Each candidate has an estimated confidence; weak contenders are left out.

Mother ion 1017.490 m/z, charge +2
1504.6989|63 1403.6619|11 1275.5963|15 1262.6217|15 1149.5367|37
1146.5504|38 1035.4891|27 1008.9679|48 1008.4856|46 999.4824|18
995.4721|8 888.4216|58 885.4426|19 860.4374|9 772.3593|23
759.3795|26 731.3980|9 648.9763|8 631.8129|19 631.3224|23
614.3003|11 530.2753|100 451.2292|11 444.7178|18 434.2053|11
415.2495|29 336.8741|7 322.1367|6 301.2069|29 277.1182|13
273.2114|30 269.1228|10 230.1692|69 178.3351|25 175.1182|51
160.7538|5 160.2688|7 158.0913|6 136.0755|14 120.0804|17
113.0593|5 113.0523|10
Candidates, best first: {"[TMT6plex]-ANDTQEFNLSAYFER": "very strong"}
Modifications: a TMT 6/10/11-plex tag on the N-terminus
Chemical formula: C87[13C]4H133N22[15N]O30
Monoisotopic mass: 2032.9693 Da
Cleavages seen: 11 of 14
Protein: Dual specificity protein phosphatase 3 (DUSP3, P51452)
Residues: 90-104
Measured neutral mass: 2032.965 Da
Order not fixed by the main ion series: S10-Y12, F13-E14
What each peak is:
120.0804	Imm-F
136.0755	Imm-Y
158.0913	y1-NH3
175.1182	y1
230.1692	whole tag
273.2114	a1
277.1182	internal EF
301.2069	b1
322.1367	internal SAY
415.2495	b2
434.2053	y3-NH3
451.2292	y3
530.2753	b3
631.3224	b4
759.3795	b5
772.3593	y6
885.4426	y7
888.4216	b6
999.4824	y8
1008.4856	p-H2O^2
1008.9679	p-NH3^2
1035.4891	b7
1146.5504	y9
1149.5367	b8
1262.6217	b9
1275.5963	y10
1403.6619	y11
1504.6989	y12

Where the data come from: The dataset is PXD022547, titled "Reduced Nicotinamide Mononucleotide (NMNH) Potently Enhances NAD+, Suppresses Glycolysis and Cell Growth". Species: Homo sapiens. The sample: material: cultured cells. Peptides were produced with trypsin as the protease. Fragmentation by HCD; spectra measured on Orbitrap Fusion Lumos.